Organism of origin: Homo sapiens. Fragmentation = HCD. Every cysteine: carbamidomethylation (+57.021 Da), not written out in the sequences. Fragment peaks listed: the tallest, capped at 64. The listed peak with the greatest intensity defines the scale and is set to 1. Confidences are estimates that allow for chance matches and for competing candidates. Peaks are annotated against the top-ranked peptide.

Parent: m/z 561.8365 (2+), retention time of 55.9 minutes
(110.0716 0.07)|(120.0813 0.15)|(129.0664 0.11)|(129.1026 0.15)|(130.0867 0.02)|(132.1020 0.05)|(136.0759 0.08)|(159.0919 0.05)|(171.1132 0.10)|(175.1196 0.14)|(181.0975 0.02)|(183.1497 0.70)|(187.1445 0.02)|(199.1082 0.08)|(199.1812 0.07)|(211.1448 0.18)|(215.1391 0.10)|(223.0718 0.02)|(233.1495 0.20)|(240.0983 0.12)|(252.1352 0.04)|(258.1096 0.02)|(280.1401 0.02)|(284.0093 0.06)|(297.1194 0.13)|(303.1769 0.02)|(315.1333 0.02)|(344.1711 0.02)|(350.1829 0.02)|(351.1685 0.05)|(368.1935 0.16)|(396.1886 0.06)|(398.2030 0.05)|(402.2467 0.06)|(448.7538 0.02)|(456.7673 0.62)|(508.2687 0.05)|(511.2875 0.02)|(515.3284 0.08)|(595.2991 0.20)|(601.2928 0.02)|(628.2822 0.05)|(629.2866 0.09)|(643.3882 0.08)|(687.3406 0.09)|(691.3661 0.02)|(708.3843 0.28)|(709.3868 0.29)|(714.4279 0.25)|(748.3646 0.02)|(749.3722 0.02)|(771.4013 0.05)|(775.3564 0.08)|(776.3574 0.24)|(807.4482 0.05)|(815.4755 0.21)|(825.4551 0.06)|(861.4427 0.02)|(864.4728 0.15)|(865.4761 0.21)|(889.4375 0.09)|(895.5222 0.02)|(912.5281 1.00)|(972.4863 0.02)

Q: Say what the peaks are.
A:
- 171.1132: internal-PT-CO
- 175.1196: y1+
- 181.0975: internal-PT-H2O
- 183.1497: a2+
- 199.1082: internal-PT
- 211.1448: b2+
- 303.1769: y2+
- 398.2030: internal-PTAQ
- 402.2467: y3+
- 456.7673: y8++
- 511.2875: internal-PTAQL
- 515.3284: y4+
- 643.3882: y5+
- 714.4279: y6+
- 815.4755: y7+
- 912.5281: y8+

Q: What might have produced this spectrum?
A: PIPTAQLVQR - 0.99

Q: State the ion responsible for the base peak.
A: m/z 912.5281: y8+, the last 8 residues (PTAQLVQR), charge 1+.